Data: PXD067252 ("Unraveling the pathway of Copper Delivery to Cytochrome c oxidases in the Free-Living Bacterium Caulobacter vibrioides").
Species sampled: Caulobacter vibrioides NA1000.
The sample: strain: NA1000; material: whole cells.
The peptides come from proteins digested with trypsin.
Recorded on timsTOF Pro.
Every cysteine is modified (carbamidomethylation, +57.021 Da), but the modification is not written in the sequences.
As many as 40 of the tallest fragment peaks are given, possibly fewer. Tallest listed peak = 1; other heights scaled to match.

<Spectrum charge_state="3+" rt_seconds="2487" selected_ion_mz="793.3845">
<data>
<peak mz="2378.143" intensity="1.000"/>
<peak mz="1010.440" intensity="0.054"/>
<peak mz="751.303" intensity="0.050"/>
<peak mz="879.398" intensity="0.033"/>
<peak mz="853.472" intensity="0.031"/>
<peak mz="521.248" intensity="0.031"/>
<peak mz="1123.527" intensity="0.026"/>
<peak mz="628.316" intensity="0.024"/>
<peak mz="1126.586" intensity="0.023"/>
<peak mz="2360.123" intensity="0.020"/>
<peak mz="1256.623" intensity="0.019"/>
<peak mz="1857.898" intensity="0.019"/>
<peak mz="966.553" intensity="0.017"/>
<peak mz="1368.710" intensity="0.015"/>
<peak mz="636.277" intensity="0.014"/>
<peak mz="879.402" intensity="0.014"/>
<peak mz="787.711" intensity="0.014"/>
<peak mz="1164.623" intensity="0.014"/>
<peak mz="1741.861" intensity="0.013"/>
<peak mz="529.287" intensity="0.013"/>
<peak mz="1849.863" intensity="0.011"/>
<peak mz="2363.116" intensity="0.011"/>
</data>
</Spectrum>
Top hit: MAGLRPAGVICEIMKDDGSMAR
Match confidence: fairly high
Runners-up: none found
Precursor error: -2.4 ppm | Matched intensity: 94% | Bonds covered: 10 of 21 | Source protein: Multifunctional fusion protein (ribA, A0A0H3C6U2) | Species: Caulobacter vibrioides | Residues whose order the peaks leave open: M1-R5, P6-V9, G18-R22
Peak assignments: 2378.143 -> prec | 1010.440 -> y9 | 751.303 -> y7 | 879.398 -> y8 | 853.472 -> b9 | 521.248 -> y5 | 1123.527 -> y10 | 628.316 -> b12^2 | 1126.586 -> b11 | 1857.898 -> b17 | 966.553 -> b10 | 1368.710 -> b13 | 636.277 -> y6 | 787.711 -> prec-NH3^3 | 529.287 -> b5 | 1849.863 -> y17